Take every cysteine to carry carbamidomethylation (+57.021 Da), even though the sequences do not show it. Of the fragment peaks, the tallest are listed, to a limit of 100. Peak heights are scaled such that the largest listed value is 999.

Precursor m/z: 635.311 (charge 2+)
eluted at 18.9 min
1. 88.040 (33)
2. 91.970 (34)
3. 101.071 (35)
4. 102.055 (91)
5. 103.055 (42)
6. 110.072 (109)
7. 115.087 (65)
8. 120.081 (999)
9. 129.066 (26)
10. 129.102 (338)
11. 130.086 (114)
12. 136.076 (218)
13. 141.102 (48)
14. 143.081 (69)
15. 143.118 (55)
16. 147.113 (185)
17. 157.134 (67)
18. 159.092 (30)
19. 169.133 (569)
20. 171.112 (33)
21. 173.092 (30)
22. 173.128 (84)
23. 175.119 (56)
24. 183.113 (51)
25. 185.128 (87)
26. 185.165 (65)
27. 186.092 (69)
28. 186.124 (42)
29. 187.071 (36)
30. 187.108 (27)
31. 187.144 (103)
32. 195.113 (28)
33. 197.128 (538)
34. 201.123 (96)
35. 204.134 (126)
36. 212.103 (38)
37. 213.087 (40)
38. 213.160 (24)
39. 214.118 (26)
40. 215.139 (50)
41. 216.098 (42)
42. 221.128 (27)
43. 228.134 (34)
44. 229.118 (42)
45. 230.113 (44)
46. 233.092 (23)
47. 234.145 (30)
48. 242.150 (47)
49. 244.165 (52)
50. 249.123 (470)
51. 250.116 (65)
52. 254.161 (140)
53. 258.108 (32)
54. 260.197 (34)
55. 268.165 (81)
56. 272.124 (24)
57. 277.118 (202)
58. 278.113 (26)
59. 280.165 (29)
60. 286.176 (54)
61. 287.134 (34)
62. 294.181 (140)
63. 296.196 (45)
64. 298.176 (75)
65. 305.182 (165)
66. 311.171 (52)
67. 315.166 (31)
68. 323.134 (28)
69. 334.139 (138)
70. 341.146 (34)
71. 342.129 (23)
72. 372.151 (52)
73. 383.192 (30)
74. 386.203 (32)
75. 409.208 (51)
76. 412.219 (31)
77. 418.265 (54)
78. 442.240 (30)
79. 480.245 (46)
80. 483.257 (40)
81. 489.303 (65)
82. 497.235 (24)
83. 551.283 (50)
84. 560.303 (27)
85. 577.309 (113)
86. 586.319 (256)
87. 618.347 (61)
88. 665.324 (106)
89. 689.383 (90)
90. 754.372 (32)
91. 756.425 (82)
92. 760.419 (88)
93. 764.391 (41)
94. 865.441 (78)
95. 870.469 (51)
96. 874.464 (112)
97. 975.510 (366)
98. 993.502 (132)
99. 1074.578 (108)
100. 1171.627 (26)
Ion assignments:
y1 147.113
y2 294.181
y3 409.208
y4 480.245
y5 551.283
y6 665.324
y7 764.391
y8 865.441
y10 993.502
b2 277.118
b3 334.139
y1-H2O 129.102
y1-NH3 130.086
a2 249.123
GAT-H2O internal 212.103
GAT internal 230.113
EGA internal 258.108
TVN internal 315.166
NAAD internal 372.151
ATVN internal 386.203
Imm-D 88.040
Imm-E 102.055
Imm-F 120.081
Top candidate: FEGATVNAADFK
Confidence: 0.99
Modified residues: none | Elemental formula: C57H84N14O19 | Calculated monoisotopic mass: 1268.6037 Da | Order not fixed by the main ion series: F1-E2
Likely co-fragmented peptide: VPVTNAAEALTGK (2+), giving b2 197.128, y2 204.134, b3 296.196, y3 305.182, y4 418.265, y5 489.303, y6 618.347, y7 689.383, y8 760.419, y9 874.464, y10 975.510, y11 1074.578, y12 1171.627

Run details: Protease: trypsin. MS/MS on Q Exactive, fragmentation by HCD.